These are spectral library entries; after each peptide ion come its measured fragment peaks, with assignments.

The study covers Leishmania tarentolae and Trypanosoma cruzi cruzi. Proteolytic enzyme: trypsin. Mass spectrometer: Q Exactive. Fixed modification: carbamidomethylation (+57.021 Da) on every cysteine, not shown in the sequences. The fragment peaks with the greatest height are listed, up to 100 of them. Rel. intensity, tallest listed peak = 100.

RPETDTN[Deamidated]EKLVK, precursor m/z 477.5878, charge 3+
115.231 14
129.102 100 y(1)-18
130.086 67 y(1)-17
147.113 53 y(1)
167.056 22
189.965 18
239.095 42
281.088 19
296.103 30
299.062 33
303.853 21
320.080 19
355.158 20
366.218 23 y(6)^2+
370.123 55
383.203 23 b(3)
416.741 25 y(7)^2+
599.273 89 b(5)
633.892 20
647.228 23
731.428 29 y(6)
815.352 36 b(7)
944.386 38 b(8)
961.423 22
1086.194 20
1383.496 22
Conf.: 0.99

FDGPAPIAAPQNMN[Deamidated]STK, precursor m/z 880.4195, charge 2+
127.087 7 internal GP-28
140.278 5
147.113 6 y(1)
153.041 5
155.082 12 internal GP
169.097 5 internal PA
172.107 6
178.053 17
183.149 20 internal PI-28
196.158 4
210.024 15
211.009 6
211.145 10 internal PI
226.118 12 internal PQ
252.096 6
270.107 15 internal DGP
282.181 9 internal API
289.118 9
313.150 9
320.123 9 b(3)
323.135 15
335.193 11 y(3)
341.144 26 internal DGPA
353.218 10 internal APIA
415.201 6
442.206 8
443.195 6
450.219 8 y(4)
460.218 14 a(5)
473.242 7
488.212 21 b(5)
556.281 6
581.265 6 y(5)
586.227 11 internal PQNMN[Deamidated]
636.817 23 y(12)^2+
695.299 11 y(6)
769.381 6 b(8)
920.412 92 y(8)
938.448 6
991.448 38 y(9)
1062.493 47 y(10)
1063.474 7
1175.573 12 y(11)
1255.603 10 y(12)-17
1272.623 100 y(12)
1343.670 9 y(13)
Conf.: 0.98

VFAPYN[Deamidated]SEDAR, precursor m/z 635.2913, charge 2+
88.963 2
120.081 41 immonium F
121.649 2
136.075 6 immonium Y
141.102 7 internal AP-28
169.096 7 internal AP
175.117 4 y(1)
184.310 2
219.149 80 a(2)
233.128 20 internal PY-28
246.155 50 y(2)
247.143 89 b(2)
261.122 6 internal PY
318.180 11 b(3)
361.182 4 y(3)
376.150 7 internal PYN[Deamidated]
434.994 2
476.703 59 y(8)^2+
490.223 4 y(4)
506.625 2
512.221 13 y(9)^2+
522.160 2
577.256 29 y(5)
692.283 30 y(6)
707.246 7 internal PYN[Deamidated]SED
778.287 3
820.316 3
855.345 39 y(7)
931.167 2
952.398 100 y(8)
1023.434 40 y(9)
1170.496 7 y(10)
Conf.: 0.99